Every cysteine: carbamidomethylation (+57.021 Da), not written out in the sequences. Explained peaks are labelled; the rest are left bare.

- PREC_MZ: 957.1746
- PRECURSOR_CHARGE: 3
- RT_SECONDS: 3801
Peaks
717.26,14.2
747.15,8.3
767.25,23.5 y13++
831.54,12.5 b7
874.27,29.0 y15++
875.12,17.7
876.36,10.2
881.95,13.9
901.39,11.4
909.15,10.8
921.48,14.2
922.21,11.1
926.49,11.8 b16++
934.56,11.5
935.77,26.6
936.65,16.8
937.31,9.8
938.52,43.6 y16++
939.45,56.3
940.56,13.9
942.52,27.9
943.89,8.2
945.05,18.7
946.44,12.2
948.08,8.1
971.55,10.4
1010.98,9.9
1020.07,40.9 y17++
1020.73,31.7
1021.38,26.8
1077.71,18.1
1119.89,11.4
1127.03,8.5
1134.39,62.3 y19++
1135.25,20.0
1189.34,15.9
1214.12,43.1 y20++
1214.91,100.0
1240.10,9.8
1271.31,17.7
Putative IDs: {"LDTLCDLYETLTITQAVIFINTRR": 0.70, "LDTLCDLYETLTITQAVIFLNTRR": 0.20}
Observed mass: 2868.502 Da

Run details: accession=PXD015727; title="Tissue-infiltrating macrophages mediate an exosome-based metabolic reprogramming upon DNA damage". The sample derives from Mus musculus. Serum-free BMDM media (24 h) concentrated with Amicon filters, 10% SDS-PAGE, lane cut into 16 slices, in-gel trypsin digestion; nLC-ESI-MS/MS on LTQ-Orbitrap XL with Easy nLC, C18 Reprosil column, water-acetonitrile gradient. Protease used: trypsin. Fragment m/z values are accurate only to about 0.5.